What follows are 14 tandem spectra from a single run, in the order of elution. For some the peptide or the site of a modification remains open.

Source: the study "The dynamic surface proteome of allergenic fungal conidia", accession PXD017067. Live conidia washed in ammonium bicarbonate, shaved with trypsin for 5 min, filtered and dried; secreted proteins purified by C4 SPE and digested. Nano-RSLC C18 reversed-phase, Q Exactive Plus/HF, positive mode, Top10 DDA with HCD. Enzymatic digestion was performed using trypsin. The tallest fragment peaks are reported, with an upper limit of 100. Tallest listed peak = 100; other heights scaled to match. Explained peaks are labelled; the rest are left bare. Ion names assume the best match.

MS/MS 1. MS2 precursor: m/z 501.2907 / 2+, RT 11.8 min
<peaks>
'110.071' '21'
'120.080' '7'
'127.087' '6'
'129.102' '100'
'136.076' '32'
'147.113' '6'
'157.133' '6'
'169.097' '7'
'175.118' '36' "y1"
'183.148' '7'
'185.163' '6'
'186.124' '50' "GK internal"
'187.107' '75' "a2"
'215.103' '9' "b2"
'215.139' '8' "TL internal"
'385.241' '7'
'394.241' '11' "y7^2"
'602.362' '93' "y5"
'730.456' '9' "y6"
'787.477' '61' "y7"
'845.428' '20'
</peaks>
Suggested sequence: DVGKTLVNR (80%)
Precursor neutral mass: 1000.567 Da

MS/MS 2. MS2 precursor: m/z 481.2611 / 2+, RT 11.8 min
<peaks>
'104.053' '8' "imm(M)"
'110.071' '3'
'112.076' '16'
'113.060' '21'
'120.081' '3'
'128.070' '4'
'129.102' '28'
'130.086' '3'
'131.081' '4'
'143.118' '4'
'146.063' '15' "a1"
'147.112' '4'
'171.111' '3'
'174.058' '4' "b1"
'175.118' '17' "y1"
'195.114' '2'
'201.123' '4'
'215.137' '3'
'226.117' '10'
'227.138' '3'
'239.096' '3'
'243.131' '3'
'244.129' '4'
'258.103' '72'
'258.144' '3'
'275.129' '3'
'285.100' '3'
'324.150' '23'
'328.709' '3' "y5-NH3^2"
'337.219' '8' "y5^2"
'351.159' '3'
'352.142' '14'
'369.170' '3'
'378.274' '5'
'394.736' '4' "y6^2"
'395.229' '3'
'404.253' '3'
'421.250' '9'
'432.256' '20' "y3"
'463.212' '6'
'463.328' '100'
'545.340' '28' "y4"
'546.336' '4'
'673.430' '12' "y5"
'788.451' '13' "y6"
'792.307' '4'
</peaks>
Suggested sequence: (ac)-MDKIKER (80%)
Precursor neutral mass: 960.508 Da

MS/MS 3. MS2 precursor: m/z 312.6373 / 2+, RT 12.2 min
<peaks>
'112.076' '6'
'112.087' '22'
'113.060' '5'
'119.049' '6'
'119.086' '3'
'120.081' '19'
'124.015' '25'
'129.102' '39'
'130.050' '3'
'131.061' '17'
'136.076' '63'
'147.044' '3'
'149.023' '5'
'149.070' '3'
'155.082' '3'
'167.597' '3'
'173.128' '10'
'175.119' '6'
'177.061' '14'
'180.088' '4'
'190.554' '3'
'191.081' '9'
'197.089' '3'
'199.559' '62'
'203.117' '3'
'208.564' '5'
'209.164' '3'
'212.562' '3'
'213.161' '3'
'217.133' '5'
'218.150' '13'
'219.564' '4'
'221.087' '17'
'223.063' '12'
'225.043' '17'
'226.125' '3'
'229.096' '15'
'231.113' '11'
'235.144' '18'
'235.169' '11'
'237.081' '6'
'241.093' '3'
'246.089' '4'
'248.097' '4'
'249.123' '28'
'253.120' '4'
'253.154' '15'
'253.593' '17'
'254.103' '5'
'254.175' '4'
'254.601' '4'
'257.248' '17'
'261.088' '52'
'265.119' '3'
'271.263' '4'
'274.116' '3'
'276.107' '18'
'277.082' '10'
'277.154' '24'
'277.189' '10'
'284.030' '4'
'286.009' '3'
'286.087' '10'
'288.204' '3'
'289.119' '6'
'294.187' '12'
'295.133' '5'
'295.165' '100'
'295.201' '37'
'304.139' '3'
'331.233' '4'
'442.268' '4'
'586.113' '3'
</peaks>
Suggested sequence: no peptide assigned
Precursor neutral mass: 623.260 Da

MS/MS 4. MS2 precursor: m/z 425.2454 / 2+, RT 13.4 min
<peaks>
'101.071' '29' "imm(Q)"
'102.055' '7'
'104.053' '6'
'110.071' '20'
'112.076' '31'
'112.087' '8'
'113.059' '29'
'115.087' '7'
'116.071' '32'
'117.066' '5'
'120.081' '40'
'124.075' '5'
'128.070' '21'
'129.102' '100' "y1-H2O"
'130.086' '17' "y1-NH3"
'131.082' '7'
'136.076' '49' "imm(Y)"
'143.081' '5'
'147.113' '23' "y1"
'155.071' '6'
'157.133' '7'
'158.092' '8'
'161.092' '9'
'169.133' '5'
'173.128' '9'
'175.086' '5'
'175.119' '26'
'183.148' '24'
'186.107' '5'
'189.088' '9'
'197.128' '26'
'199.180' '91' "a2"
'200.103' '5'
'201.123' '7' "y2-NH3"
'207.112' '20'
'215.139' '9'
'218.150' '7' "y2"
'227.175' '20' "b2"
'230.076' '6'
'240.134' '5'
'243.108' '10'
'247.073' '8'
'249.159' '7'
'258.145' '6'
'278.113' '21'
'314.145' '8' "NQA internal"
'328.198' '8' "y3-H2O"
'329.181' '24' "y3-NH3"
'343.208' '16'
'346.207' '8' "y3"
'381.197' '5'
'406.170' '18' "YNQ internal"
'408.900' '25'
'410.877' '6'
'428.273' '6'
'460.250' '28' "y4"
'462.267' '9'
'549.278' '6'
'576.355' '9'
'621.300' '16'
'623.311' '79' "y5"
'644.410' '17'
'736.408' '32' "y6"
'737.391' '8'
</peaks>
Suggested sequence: LLYNQAK (95%)
Backbone bonds with an ion: 6 of 6 | Precursor neutral mass: 848.476 Da | Residues the ladder does not order: none

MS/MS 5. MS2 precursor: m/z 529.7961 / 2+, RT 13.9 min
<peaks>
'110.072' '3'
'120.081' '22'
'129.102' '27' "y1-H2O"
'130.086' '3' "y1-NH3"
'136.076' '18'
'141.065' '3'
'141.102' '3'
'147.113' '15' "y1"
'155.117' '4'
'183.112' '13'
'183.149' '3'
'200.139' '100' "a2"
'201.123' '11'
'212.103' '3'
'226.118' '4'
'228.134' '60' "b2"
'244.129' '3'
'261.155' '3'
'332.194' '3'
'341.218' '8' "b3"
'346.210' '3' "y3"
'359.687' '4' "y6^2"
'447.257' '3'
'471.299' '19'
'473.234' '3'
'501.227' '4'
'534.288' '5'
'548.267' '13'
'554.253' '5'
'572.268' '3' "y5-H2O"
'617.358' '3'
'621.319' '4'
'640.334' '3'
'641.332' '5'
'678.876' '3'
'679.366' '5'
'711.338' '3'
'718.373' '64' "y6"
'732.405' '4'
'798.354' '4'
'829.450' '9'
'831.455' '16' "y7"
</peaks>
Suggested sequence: VQIKEDAQK (45%)
Precursor neutral mass: 1057.578 Da

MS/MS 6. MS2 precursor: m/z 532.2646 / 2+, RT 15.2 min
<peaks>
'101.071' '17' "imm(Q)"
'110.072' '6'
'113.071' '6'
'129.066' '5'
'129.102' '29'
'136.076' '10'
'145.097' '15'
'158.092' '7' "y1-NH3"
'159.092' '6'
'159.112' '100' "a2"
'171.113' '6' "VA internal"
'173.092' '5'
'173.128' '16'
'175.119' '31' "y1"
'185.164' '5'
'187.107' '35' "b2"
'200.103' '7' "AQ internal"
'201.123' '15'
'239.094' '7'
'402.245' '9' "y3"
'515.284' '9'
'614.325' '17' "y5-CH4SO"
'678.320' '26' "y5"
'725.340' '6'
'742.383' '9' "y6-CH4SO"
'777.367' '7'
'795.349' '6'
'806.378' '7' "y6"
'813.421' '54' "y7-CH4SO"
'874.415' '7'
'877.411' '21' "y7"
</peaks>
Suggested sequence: SVAQEM(ox)NIR (85%)
Backbone bonds with an ion: 5 of 8 | Precursor neutral mass: 1062.515 Da | Residues the ladder does not order: S1-V2, E5-M6, N7-I8

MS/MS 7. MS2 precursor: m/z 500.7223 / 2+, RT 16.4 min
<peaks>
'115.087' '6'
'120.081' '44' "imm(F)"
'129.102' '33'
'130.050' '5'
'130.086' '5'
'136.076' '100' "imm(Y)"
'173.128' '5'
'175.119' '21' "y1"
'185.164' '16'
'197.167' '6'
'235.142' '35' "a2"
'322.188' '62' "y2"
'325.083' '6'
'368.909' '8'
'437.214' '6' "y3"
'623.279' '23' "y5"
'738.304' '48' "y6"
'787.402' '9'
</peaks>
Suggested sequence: VYDADDFR (95%)
Backbone bonds with an ion: 5 of 7 | Precursor neutral mass: 999.430 Da | Residues the ladder does not order: V1-Y2, A4-D5

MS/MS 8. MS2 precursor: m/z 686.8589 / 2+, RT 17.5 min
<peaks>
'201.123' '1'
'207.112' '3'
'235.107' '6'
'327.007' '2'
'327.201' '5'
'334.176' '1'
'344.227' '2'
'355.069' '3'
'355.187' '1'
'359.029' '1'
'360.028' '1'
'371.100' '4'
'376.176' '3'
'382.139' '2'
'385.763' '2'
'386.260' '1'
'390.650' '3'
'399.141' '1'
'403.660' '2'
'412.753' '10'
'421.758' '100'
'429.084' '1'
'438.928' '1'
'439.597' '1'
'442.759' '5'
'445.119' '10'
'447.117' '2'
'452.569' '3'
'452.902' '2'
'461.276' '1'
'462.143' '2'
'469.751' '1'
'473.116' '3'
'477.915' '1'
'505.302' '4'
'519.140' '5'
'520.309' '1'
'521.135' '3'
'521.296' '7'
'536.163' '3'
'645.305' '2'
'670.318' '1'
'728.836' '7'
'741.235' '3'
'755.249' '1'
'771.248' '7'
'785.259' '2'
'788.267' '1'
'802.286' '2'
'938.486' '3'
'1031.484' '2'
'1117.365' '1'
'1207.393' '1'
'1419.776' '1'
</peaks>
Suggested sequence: none found
Precursor neutral mass: 1371.703 Da

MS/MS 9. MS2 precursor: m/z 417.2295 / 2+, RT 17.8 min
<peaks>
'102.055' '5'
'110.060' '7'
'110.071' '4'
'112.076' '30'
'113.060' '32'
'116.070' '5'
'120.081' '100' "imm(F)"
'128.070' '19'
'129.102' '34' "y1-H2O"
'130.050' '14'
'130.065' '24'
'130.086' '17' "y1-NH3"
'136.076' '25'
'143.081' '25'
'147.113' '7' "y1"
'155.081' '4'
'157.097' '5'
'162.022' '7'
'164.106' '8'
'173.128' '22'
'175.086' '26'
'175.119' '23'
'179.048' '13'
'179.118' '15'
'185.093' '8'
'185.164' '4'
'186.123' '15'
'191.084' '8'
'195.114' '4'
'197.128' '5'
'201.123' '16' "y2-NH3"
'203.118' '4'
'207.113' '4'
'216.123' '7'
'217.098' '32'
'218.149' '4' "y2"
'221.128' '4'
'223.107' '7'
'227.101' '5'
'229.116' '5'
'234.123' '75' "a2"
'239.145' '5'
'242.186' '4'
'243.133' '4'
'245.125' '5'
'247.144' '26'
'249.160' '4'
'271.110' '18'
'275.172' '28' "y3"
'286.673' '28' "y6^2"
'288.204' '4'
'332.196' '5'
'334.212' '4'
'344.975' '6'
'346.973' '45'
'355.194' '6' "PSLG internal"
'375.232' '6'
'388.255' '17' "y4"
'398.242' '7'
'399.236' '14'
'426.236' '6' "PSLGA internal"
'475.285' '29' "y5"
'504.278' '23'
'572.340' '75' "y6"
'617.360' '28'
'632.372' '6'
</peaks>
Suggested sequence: NFPSLGAK (95%)
Backbone bonds with an ion: 6 of 7 | Precursor neutral mass: 832.444 Da | Residues the ladder does not order: N1-F2

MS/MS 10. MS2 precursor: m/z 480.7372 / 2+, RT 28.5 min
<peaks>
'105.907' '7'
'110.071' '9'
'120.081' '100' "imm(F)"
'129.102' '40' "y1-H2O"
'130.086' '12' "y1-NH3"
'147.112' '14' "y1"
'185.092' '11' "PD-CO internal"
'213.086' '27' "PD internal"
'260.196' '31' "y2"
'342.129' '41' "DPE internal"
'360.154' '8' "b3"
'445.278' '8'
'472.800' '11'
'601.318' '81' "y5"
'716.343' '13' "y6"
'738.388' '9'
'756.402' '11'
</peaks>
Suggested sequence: FPDPEDLK (85%)
Backbone bonds with an ion: 4 of 7 | Precursor neutral mass: 959.460 Da | Residues the ladder does not order: F1-P2, P4-D6

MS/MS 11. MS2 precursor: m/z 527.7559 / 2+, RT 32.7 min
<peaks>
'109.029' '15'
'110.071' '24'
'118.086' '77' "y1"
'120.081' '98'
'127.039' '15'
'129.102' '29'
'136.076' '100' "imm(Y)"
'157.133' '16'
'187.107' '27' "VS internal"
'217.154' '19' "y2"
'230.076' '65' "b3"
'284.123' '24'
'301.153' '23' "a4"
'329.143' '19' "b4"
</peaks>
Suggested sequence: GGDVSASTYVV (85%)
Backbone bonds with an ion: 4 of 10 | Precursor neutral mass: 1053.497 Da | Residues the ladder does not order: G1-D3, S5-Y9

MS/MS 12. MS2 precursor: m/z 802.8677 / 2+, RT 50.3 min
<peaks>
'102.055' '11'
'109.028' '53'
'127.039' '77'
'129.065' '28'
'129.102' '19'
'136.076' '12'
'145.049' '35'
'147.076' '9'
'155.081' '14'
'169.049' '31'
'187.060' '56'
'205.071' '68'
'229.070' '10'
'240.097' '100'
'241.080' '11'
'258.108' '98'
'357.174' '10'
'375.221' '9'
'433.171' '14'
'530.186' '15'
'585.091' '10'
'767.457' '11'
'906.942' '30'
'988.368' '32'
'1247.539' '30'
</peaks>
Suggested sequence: not identified
Precursor neutral mass: 1603.721 Da

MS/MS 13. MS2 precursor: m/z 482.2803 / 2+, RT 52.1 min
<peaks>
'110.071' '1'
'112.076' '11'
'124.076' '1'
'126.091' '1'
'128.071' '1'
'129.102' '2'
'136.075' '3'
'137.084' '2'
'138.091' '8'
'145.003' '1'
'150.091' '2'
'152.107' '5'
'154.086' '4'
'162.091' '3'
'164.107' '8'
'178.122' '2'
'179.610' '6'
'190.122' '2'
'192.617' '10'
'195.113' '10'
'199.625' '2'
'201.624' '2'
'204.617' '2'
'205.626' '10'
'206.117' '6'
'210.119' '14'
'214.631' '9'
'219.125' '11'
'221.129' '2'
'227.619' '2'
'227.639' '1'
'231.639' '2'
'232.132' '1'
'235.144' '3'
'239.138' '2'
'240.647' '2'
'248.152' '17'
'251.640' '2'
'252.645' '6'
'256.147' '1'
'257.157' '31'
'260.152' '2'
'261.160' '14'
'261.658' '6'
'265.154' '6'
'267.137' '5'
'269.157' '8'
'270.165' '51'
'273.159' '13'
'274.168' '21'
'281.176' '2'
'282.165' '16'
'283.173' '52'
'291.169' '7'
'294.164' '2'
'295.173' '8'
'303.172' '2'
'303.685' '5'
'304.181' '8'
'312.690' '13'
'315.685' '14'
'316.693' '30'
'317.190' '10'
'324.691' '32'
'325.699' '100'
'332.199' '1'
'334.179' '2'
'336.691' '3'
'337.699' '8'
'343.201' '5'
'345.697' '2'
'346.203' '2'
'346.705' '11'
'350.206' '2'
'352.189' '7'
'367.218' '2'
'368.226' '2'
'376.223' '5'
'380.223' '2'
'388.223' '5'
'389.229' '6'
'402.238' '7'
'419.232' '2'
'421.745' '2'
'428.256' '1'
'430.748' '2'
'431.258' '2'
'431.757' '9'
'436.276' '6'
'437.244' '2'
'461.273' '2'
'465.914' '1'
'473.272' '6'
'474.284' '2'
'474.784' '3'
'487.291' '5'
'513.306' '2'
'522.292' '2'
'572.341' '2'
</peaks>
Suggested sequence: unassigned
Precursor neutral mass: 962.546 Da

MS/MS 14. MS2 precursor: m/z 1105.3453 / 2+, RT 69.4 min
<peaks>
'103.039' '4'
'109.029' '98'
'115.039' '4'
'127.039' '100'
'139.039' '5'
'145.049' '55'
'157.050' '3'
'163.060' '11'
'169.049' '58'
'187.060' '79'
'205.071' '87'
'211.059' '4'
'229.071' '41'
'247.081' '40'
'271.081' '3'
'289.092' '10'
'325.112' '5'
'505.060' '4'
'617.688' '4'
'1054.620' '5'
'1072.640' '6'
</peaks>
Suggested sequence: no peptide assigned
Precursor neutral mass: 2208.676 Da